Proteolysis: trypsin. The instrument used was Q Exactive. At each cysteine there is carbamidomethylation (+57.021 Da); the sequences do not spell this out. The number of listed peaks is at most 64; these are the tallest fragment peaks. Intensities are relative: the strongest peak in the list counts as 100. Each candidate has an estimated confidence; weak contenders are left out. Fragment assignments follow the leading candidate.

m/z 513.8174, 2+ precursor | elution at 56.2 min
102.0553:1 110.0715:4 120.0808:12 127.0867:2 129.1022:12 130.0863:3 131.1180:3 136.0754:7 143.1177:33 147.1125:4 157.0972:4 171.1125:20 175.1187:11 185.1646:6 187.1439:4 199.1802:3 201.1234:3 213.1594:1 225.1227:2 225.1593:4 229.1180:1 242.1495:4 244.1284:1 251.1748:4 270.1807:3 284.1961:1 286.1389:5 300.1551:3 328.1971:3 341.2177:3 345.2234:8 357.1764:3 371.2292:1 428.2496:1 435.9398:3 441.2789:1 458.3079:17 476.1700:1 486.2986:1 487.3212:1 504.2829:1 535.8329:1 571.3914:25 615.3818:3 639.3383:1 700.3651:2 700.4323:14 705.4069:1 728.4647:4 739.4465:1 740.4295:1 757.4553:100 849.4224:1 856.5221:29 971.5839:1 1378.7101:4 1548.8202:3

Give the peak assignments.
y6 at 757.46; a2 at 143.12; y7 at 856.52; y4 at 571.39; b2 at 171.11; y3 at 458.31; y5 at 700.43; internal-VG-CO at 129.10; y1 at 175.12; y2 at 345.22; internal-LV-CO at 185.16; internal-VGE at 286.14; internal-VG at 157.10; b3 at 270.18; y2-NH3 at 328.20; internal-GEI at 300.16; y6-H2O at 739.45; immonium E at 102.06; internal-LV at 213.16; internal-IK(ac) at 284.20; y3-NH3 at 441.28; y6-NH3 at 740.43

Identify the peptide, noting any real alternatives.
GLVGEIIK(ac)R (high)

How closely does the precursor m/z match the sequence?
Calculated m/z 513.8189 implies an error of -3.0 ppm.

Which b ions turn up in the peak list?
b2 and b3.

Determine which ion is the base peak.
At m/z 757.4553: y6, corresponding to the last 6 residues (GEIIKR), charge 1+.